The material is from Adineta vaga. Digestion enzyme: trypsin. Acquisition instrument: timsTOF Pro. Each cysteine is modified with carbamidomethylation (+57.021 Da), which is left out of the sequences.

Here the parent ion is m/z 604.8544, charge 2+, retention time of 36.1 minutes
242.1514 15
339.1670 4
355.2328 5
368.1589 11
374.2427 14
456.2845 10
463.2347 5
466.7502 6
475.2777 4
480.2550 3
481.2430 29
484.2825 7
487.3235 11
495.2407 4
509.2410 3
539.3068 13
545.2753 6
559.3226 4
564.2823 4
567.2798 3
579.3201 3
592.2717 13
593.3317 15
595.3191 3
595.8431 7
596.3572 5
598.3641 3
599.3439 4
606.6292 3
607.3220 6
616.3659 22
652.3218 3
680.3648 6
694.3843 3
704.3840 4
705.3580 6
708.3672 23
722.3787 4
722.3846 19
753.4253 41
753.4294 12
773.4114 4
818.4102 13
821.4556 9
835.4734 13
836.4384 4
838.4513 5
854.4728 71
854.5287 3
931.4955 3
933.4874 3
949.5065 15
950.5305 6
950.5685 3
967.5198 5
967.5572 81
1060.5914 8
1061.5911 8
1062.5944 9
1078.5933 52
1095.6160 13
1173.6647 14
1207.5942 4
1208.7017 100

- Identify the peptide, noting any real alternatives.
  IQLTHEINLK
Confidence in the match: 0.99

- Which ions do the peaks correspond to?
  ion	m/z
b2	242.15
b3	355.23
THE internal	368.16
y3	374.24
b4	456.28
b8-NH3++	466.75
y8-H2O++	475.28
QLTH internal	480.26
LTHE internal	481.24
y8++	484.28
y4	487.32
y9-H2O++	539.31
parent-H2O++	595.84
y5-NH3	599.34
y5	616.37
a6	694.38
b6-NH3	705.36
b6	722.38
y6	753.43
b7	835.47
y7	854.47
b8-H2O	931.50
b8	949.51
y8-NH3	950.53
y8	967.56
b9	1062.59
y9-NH3	1078.59
y9	1095.62
parent	1208.70

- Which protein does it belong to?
  Fimbrin (XAT740_LOCUS20357, A0A814S333, Adineta ricciae), residues 276 to 285; number of other genes with the same peptide: 1.

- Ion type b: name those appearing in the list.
  b2, b3, b4, b6, b7, b8 and b9.

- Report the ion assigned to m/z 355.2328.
  m/z 355.2328 = b3; the first 3 residues (IQL), charge 1+.

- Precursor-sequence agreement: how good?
  With a calculated m/z of 604.8535, the error comes to +1.5 ppm.